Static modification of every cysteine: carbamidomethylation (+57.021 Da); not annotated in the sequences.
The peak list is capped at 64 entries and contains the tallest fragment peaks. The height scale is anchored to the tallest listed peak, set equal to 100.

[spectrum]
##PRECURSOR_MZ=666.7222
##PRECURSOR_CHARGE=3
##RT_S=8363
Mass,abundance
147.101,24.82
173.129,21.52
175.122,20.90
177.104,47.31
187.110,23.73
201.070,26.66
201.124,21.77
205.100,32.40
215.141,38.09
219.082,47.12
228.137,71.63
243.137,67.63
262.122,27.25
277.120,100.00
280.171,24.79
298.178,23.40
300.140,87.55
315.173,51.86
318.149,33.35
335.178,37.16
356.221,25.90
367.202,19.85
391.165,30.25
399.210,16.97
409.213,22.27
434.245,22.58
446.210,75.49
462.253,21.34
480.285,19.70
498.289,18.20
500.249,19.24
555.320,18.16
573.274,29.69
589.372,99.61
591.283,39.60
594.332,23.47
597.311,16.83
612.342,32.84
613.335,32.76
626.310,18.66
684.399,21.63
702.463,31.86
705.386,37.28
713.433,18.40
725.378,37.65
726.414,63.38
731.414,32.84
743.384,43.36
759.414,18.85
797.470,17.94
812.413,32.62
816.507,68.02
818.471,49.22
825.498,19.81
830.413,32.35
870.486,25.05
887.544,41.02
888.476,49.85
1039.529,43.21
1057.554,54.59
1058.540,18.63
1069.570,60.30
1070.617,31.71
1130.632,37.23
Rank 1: LEILTNLANEANISTLLR
Conf.: 99%
Lower-ranked matches: -
PTMs: none | Elemental formula: C87H152N24O29 | Calculated monoisotopic mass: 1997.1157 Da | Error: +14.5 ppm | Cleavages seen: 9 of 17 | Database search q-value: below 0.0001 | Protein match: AP-3 complex subunit beta-1 (AP3B1, O00203) | Residues: 390-407 | Species: Homo sapiens | Neutral mass: 1997.145 Da | Residues the ladder does not order: L1-E2, L4-N6, L7-A8, N9-E10, S14-L17
Identified fragments: [(175.122, "y1"), (589.372, "y5"), (702.463, "y6"), (816.507, "y7"), (887.544, "y8"), (1130.632, "y10"), (243.137, "b2"), (356.221, "b3"), (684.399, "b6"), (215.141, "a2"), (315.173, "internal-NIS")]

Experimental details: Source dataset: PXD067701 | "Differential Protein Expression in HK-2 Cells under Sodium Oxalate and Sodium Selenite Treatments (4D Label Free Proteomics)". The material is from Homo sapiens. Conditions of this sample: strain: HK-2; material: cells. Digest: trypsin. Recorded with HCD fragmentation (instrument: Q Exactive).